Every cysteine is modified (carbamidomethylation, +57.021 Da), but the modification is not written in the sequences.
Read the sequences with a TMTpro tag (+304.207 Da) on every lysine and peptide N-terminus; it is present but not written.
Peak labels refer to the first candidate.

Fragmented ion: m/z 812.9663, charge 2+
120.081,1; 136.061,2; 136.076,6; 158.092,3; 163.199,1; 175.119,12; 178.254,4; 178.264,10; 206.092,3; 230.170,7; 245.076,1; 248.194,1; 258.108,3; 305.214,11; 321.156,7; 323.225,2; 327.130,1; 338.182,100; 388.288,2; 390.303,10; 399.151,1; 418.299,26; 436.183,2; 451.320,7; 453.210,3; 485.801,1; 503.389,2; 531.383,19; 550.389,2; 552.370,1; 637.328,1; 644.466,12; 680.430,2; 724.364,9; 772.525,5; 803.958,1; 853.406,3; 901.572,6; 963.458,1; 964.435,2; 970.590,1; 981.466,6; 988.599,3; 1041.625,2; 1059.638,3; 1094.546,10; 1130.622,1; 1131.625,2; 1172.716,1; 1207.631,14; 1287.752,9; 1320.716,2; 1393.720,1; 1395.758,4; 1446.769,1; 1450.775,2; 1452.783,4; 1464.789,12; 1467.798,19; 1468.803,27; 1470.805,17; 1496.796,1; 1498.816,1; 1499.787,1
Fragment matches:
  175.119 y1 +R
  338.182 y2 +Y
  453.210 y3 +D
  637.328 y5 +AL
  724.364 y6 +S
  853.406 y7 +E
  981.466 y8 +Q
  1094.546 y9 +I
  1207.631 y10 +I
  418.299 b1 +I
  531.383 b2 +I
  644.466 b3 +I
  772.525 b4 +Q
  901.572 b5 +E
  988.599 b6 +S
  1059.638 b7 +A
  1172.716 b8 +L
  1287.752 b9 +D
  158.092 y1-NH3
  321.156 y2-NH3
  436.183 y3-NH3
  963.458 y8-H2O
  964.435 y8-NH3
  970.590 b6-H2O
  1041.625 b7-H2O
  390.303 a1
  503.389 a2
  803.958 precursor-H2O 2+
  258.108 QE internal
  136.076 Y immonium
  305.214 cleaved tag
Top candidate: IIIQESALDYR [very high, 99%]
Elemental formula: C67[13C]7H122N16[15N]2O22
Theoretical neutral mass: 1623.9157 Da
Error: +1.5 ppm
Bonds covered: 10 of 10
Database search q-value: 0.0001
Protein match: Golgi apparatus protein 1 (Glg1, Q61543)
Precursor neutral mass: 1623.918 Da
Residues the ladder does not order: none

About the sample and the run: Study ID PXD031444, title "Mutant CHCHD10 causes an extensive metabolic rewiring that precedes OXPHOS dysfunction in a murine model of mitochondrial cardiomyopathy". Sample organism: Mus musculus. Experimental condition: material: heart. Digestion: trypsin. The instrument in this experiment was Orbitrap Fusion Lumos; ions were fragmented by HCD.